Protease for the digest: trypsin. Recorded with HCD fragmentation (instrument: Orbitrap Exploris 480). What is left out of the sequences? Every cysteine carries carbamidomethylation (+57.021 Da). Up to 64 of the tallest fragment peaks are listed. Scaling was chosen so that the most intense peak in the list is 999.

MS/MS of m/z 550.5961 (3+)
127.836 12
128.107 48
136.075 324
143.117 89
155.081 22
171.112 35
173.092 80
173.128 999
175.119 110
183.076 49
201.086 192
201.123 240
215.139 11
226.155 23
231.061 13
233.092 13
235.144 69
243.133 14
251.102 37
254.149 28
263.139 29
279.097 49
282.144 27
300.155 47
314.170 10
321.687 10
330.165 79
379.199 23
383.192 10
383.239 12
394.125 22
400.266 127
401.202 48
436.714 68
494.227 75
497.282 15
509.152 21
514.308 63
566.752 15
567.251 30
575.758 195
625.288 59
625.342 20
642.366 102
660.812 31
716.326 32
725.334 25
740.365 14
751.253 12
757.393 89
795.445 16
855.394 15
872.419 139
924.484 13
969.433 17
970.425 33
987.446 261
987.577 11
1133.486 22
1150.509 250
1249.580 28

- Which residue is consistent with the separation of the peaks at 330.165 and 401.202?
  Gap: 71.037 | Match: alanine (A) | Residue mass: 71.037

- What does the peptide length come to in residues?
  14 amino acid residues.

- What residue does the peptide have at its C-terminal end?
  Arginine (R)

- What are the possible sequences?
  SIEAVYDDDQNPKR
Probability: 0.99

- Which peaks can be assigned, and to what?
  173.128: a2
136.075: imm(Y)
987.446: y8
1150.509: y9
201.123: b2
575.758: y9^2
201.086: internal-EA
872.419: y7
400.266: y3
175.119: y1
642.366: y5
143.117: internal-AV-CO
757.393: y6
173.092: internal-EA-CO
330.165: b3
494.227: y8^2
235.144: internal-VY-CO
436.714: y7^2
514.308: y4
625.288: y10^2
183.076: internal-EA-H2O
279.097: internal-YD
401.202: b4
300.155: internal-EAV
251.102: internal-YD-CO
171.112: internal-AV
970.425: y8-NH3
716.326: y12-H2O^2
660.812: y11^2
567.251: y9-NH3^2
263.139: internal-VY
1249.580: y10
282.144: internal-EAV-H2O
725.334: y12^2
379.199: y6^2
226.155: internal-PK
394.125: internal-YDD
1133.486: y9-NH3
509.152: internal-YDDD
625.342: y5-NH3
969.433: y8-H2O
855.394: y7-NH3
497.282: y4-NH3
566.752: y9-H2O^2
740.365: y6-NH3
243.133: internal-IE
231.061: internal-DD
383.239: y3-NH3
215.139: internal-IE-CO
321.687: y5^2
314.170: internal-IEA
383.192: b4-H2O

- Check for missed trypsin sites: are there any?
  The missed-cleavage count is 1, with no cut after K13.

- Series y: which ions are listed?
  y1, y3, y4, y5, y6, y7, y8, y9, y10, y11 and y12.